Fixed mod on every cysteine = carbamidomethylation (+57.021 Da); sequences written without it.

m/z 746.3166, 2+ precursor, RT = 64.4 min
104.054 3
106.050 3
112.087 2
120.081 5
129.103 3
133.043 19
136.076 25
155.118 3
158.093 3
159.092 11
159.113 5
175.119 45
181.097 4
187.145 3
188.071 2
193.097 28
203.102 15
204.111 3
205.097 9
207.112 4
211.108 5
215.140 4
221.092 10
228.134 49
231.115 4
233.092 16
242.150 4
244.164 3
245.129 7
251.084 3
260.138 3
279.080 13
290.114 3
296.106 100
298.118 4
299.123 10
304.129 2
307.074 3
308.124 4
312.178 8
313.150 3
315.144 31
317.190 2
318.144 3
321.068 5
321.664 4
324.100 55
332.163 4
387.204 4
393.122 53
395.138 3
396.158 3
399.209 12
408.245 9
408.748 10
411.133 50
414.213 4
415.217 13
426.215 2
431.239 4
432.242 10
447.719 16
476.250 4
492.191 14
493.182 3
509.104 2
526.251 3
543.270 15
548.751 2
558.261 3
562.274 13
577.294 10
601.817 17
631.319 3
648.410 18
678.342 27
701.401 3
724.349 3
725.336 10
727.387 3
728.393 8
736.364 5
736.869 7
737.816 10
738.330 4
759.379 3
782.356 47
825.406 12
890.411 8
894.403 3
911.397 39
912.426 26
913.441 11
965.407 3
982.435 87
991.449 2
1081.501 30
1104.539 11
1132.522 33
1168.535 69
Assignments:
ion	m/z
y1 +R	175.119
y2 +H	312.178
y3 +S	399.209
y4 +Y	562.274
y5 +Y	725.336
y6 +G	782.356
y7 +E	911.397
y8 +A	982.435
y9 +V	1081.501
y10 +S	1168.535
b2 +CY	324.100
b3 +S	411.133
y1-NH3	158.093
y8-NH3	965.407
b3-H2O	393.122
b4-H2O	492.191
a1	133.043
a2	296.106
internal GY-CO	193.097
internal GY	221.092
immonium R-NH3	112.087
immonium Y	136.076
Plausible peptides: {"CYSVAEGYYSHR": "almost certain, 99%"}
Calculated mass: 1490.6249 Da; Precursor mass error: -4.2 ppm; Bonds covered: 10 of 11; Protein match: Caspase-6 (CASP6, P55212); Taxon: Homo sapiens; Precursor neutral mass: 1490.619 Da; Residues whose order the peaks leave open: C1-Y2

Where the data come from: Origin (species): Homo sapiens. Sample details: material: colorectal tissue, microdissected cells (FFPE); clinical group: normal mucosa. Fragment ions were generated by HCD.